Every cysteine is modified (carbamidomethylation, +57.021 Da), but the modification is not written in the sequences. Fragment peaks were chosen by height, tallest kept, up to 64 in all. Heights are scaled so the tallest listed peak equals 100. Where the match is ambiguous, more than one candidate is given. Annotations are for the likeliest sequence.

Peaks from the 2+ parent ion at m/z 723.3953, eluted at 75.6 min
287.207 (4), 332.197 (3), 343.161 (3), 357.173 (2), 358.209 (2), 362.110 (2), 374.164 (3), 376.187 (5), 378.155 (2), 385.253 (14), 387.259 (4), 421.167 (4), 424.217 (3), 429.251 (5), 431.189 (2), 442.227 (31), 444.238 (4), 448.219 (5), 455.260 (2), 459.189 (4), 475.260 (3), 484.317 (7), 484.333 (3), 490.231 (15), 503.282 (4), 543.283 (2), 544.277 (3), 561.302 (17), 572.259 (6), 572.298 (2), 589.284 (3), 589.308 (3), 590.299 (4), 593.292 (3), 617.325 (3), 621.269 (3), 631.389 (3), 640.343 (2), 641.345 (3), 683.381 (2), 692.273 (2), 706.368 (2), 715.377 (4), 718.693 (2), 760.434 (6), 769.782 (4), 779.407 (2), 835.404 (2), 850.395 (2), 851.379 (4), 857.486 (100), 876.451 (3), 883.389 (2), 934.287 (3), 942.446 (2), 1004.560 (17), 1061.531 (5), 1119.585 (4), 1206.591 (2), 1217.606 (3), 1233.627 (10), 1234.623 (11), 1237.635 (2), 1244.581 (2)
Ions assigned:
ion	m/z
y3 +PIR	385.253
y4 +V	484.317
y5 +F	631.389
y6 +E	760.434
y7 +P	857.486
y7++	429.251
y8 +F	1004.560
y9 +D	1119.585
y10 +N	1233.627
y10++	617.325
b4	442.227
b5 +F	589.308
b9	1061.531
b4-H2O	424.217
a5	561.302
internal-EFV	376.187
internal-PEFVPI	683.381
y10 isotope	1234.623
Assignment: IVNDFPEFVPIR [99%]
Molecular formula: C69H104N16O18
Calculated mass: 1444.7715 Da
Matched intensity: 63%
Bonds covered: 8 of 11
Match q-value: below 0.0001
Measured neutral mass: 1444.776 Da

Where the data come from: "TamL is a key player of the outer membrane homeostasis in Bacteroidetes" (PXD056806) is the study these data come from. The origin of the sample is Flavobacterium johnsoniae. Recorded for this sample: medium: CYE medium. For digestion, trypsin was used. Spectra from timsTOF Pro.